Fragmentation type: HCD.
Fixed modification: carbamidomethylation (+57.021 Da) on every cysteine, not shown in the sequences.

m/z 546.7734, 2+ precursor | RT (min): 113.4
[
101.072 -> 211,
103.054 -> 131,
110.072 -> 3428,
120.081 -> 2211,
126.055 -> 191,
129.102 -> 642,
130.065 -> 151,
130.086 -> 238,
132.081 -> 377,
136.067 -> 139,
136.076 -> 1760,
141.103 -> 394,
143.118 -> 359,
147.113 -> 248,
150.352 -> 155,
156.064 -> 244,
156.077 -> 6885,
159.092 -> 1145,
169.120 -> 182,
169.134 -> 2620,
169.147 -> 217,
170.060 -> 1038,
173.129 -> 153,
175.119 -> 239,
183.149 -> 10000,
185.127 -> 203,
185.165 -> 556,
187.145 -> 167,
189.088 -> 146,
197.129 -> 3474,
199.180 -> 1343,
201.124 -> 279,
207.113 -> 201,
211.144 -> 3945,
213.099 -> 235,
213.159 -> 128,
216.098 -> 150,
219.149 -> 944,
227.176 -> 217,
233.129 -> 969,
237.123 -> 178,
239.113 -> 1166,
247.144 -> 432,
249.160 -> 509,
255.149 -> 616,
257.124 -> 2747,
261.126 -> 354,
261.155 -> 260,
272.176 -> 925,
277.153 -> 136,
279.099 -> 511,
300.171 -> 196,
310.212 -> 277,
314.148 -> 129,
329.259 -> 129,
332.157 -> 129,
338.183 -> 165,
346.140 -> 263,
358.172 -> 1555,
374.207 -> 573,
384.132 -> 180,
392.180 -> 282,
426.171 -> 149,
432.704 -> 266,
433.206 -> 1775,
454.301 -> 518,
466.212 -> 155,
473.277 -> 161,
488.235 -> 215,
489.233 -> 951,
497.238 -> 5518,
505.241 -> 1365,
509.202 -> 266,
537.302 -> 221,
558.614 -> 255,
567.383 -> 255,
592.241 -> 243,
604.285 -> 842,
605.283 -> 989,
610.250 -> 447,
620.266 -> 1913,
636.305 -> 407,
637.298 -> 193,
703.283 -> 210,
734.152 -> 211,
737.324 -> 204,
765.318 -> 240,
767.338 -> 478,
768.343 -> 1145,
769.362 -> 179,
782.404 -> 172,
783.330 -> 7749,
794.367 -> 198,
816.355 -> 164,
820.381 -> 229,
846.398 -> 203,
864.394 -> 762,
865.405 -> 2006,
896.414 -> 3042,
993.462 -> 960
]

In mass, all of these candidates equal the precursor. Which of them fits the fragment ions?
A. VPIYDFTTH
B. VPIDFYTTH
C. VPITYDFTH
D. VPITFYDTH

Candidate A: VPIYDFTTH. Looking at matched b and y ions, we get 12 for A, 10 for B, 8 for C and 8 for D.

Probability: 0.99
Assigned peaks: 156.077 is y1, 257.124 is y2, 358.172 is y3, 505.241 is y4, 620.266 is y5, 783.330 is y6, 896.414 is y7, 993.462 is y8, 497.238 is y8++, 197.129 is b2, 310.212 is b3, 473.277 is b4, 239.113 is y2-H2O, 765.318 is y6-H2O, 488.235 is y8-H2O++, 169.134 is a2, 183.149 is int PI-CO, 211.144 is int PI, 249.160 is int IY-CO, 277.153 is int IY, 279.099 is int YD, 374.207 is int PIY, 392.180 is int IYD, 489.233 is int PIYD, 636.305 is int PIYDF, 110.072 is Imm-H, 120.081 is Imm-F, 136.076 is Imm-Y